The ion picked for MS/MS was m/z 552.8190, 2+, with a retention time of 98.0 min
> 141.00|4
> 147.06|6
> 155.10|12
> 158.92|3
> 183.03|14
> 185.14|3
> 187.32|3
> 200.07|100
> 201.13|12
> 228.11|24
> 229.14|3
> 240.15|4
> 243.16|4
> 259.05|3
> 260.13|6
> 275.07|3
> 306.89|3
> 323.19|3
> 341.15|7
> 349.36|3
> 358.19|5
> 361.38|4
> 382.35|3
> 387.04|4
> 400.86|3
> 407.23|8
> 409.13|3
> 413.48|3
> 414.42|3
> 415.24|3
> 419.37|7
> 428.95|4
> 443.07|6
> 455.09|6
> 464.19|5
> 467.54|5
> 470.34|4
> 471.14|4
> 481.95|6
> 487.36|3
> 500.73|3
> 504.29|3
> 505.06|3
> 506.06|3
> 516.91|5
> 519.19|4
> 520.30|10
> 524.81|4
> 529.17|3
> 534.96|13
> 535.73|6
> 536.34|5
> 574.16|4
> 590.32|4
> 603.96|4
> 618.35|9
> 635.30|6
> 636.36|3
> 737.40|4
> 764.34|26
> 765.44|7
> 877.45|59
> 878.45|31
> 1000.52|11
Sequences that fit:
#1 NILEDLFLK - secure, 99%
Modifications: none
Theoretical neutral mass: 1103.6227 Da
Precursor mass error: +0.7 ppm
Bond coverage: 7 of 8
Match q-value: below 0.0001
Protein match: CBS domain protein (HMPREF0389_00578, D6GSM0)
Protein's organism: Filifactor alocis
Observed mass: 1103.623 Da
Stretches of unproven order: N1-I2
Assigned peaks: 147.06 [y1+] | 200.07 [a2+] | 228.11 [b2+] | 243.16 [y2-NH3+] | 260.13 [y2+] | 323.19 [b3-H2O+] | 341.15 [b3+] | 407.23 [y3+] | 470.34 [b4+] | 520.30 [y4+] | 618.35 [y5-NH3+] | 635.30 [y5+] | 636.36 [y5+ M+1] | 764.34 [y6+] | 765.44 [y6+ M+1] | 877.45 [y7+] | 878.45 [y7+ M+1]

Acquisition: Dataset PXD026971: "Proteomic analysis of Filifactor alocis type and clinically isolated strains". The biological material was derived from Filifactor alocis. Sample conditions: material: cells; medium: fastidious anaerobe agar; time: 3 days; extract: tryptic digest (PreOmics iST). The enzyme used for digestion was trypsin. Spectra were recorded on Orbitrap Fusion using HCD fragmentation. The fragment scans are low resolution (about ±0.5 m/z).